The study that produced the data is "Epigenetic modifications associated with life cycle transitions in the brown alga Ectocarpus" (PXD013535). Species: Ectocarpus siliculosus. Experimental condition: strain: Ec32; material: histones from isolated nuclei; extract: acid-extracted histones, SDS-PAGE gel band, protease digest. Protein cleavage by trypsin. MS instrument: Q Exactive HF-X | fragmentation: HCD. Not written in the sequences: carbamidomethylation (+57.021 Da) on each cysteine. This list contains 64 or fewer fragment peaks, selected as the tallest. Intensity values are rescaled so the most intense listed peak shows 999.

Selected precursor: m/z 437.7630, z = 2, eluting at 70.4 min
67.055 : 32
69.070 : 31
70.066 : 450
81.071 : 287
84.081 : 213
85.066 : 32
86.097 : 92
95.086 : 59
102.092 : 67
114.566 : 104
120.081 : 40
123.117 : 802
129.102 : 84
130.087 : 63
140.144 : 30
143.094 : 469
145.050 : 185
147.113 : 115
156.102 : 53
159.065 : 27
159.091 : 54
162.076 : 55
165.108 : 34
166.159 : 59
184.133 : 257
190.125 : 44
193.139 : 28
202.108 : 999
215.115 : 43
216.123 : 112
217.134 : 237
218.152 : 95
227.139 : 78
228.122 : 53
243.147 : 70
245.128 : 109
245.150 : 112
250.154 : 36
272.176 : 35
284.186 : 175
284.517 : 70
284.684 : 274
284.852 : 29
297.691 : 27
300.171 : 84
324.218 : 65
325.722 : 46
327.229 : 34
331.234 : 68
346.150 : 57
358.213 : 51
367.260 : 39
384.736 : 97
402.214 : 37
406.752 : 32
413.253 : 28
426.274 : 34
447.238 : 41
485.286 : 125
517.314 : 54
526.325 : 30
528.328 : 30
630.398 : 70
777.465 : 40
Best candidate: PFLWLAK (90%)
Modifications: none
Precursor mass error: +0.2 ppm
Intensity explained: 26%
Cleavages seen: 6 of 6
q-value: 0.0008
From protein: GTP-binding nuclear protein (RAN, D7G7A6)
Residues: 157-163
Protein's organism: Ectocarpus siliculosus
Precursor neutral mass: 873.511 Da
Order not fixed by the main ion series: none
Annotated peaks:
ion	m/z
Imm-P	70.066
Imm-K-NH3	84.081
Imm-L/I	86.097
Imm-F	120.081
y1-H2O	129.102
y1-NH3	130.087
y1	147.113
Imm-W	159.091
a2	217.134
y2	218.152
b2	245.128
y3	331.234
b3	358.213
internal-LWL	413.253
internal-FLW	447.238
y4	517.314
y5	630.398
y6	777.465